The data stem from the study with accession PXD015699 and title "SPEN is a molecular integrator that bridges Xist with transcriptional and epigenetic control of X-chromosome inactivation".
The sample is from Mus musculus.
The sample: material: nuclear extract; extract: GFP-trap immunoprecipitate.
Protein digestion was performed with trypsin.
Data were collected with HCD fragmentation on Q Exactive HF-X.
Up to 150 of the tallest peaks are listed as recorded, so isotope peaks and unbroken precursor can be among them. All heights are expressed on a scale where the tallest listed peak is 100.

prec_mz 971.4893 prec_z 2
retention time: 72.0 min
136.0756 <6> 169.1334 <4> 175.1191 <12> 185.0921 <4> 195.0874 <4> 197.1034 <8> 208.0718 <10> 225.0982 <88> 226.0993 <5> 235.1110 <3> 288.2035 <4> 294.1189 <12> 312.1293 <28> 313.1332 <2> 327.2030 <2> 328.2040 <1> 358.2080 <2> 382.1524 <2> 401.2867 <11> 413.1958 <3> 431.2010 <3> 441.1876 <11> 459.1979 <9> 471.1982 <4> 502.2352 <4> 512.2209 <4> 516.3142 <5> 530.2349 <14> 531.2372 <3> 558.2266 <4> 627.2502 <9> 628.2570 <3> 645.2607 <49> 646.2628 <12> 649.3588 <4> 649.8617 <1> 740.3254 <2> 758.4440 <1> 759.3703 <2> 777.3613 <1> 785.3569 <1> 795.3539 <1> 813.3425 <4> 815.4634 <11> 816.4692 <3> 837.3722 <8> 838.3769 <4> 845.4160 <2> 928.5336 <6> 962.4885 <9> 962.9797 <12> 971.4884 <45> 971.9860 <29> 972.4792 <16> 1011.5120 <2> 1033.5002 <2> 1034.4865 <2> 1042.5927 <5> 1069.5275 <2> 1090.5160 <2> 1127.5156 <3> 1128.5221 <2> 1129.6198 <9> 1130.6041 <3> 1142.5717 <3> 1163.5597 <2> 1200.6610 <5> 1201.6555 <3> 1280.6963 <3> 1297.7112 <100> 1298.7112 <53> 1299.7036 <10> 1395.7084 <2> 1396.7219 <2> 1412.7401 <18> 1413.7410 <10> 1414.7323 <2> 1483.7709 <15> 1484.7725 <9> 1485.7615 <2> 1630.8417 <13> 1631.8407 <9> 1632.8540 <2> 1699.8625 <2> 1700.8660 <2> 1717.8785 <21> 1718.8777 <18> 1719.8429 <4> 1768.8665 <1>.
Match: SHSFADPASNLGLEDIIR (secure)
Bonds covered: 14 of 17
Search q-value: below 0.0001
From protein: Nuclear receptor corepressor 1 (Ncor1, Q60974)
Protein's organism: Mus musculus
Measured neutral mass: 1940.964 Da
Ions assigned:
m/z 175.12: y1
m/z 197.10: a2
m/z 225.10: b2
m/z 226.10: b2 M+1
m/z 288.20: y2
m/z 294.12: b3-18
m/z 312.13: b3
m/z 313.13: b3 M+1
m/z 401.29: y3
m/z 431.20: a4
m/z 441.19: b4-18
m/z 459.20: b4
m/z 512.22: b5-18
m/z 516.31: y4
m/z 530.23: b5
m/z 531.24: b5 M+1
m/z 627.25: b6-18
m/z 628.26: b6-18 M+1
m/z 645.26: b6
m/z 646.26: b6 M+1
m/z 649.36: y12^2
m/z 649.86: y12^2 M+1
m/z 758.44: y6
m/z 815.46: y7
m/z 816.47: y7 M+1
m/z 962.49: p-18^2
m/z 962.98: p-17^2
m/z 971.49: p^2
m/z 971.99: p^2 M+1
m/z 972.48: p^2 M+2
m/z 1042.59: y9
m/z 1127.52: b11
m/z 1128.52: b11 M+1
m/z 1129.62: y10
m/z 1200.66: y11
m/z 1201.66: y11 M+1
m/z 1280.70: y12-17
m/z 1297.71: y12
m/z 1298.71: y12 M+1
m/z 1299.70: y12 M+2
m/z 1395.71: y13-17
m/z 1396.72: y13-17 M+1
m/z 1412.74: y13
m/z 1413.74: y13 M+1
m/z 1414.73: y13 M+2
m/z 1483.77: y14
m/z 1484.77: y14 M+1
m/z 1630.84: y15
m/z 1631.84: y15 M+1
m/z 1632.85: y15 M+2
m/z 1699.86: y16-18
m/z 1700.87: y16-17
m/z 1717.88: y16
m/z 1718.88: y16 M+1